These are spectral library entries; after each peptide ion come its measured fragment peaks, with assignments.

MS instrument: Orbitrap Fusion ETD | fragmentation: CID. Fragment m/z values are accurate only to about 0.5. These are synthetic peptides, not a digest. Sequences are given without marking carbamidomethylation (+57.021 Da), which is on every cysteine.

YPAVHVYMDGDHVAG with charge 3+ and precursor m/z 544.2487
964.33:122 (y9)
843.43:554
842.44:999
801.29:225 (y8)
771.38:121
743.44:95
742.77:207 (b13 2+)
734.47:800 (y14 2+)
696.84:96
694.56:191
693.42:361 (b12 2+)
686.51:117
685.84:486 (y13 2+)
670.28:194 (y7)
667.37:139 (b6)
661.43:108
654.55:92
648.33:131
612.66:87
568.27:162 (b5)
538.23:100
535.08:412
532.31:139 (y10 2+)
529.82:90 (b9-H2O 2+)
526.30:253
519.35:696 (b14 3+)
516.16:113
513.37:93
495.70:600 (b13 3+)
489.95:545 (y14 3+)
486.43:89
482.48:91
470.47:94
462.63:351 (b12 3+)
415.86:159 (b7 2+)
401.75:175
334.27:92 (b6 2+)
316.12:141
246.10:117 (y3)
245.08:726
Reliability: firm

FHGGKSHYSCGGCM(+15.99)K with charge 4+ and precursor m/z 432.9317
581.24:125 (b10 2+)
568.20:230 (y5)
528.03:217
524.75:212
513.34:127
512.11:177
511.00:330 (y4)
509.54:132
507.67:191
503.20:194
501.32:165 (b9 2+)
469.68:160
454.20:216 (y3)
450.70:123
426.44:238
425.60:415
424.30:467
423.55:531
419.85:870
418.00:227
417.07:686
416.24:184
414.89:999
414.03:195
412.73:364
410.57:269
406.89:318 (b11 3+)
405.66:180
397.72:132
394.59:148
388.02:268
381.84:165
378.56:372
376.82:196
376.02:196
373.42:127
372.47:254
359.06:163
355.04:364
284.86:209
Reliability: firm

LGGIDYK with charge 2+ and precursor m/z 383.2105
653.33:149 (y6 M+1)
652.32:777 (y6)
624.33:71
596.30:103 (y5 M+1)
595.32:676 (y5)
581.31:56
538.27:48 (y4)
517.01:48
490.22:55
489.30:43
457.18:96 (b5 M+1)
456.21:624 (b5)
428.25:122 (a5)
425.22:105 (y3)
377.26:81
376.58:78
374.83:136
373.98:499 (p-H2O 2+)
371.27:57
369.31:45
368.44:43
366.14:69
365.10:211
361.41:49
360.40:54
355.10:128
350.90:47
345.23:51
343.15:107
341.18:68 (b4)
313.17:105 (a4)
312.53:105
311.14:94
310.16:999 (y2)
298.18:47 (y5 2+)
292.18:47 (y2-H2O)
286.18:57
228.15:44 (b3)
171.10:217 (b2)
143.12:45 (a2)
Reliability: firm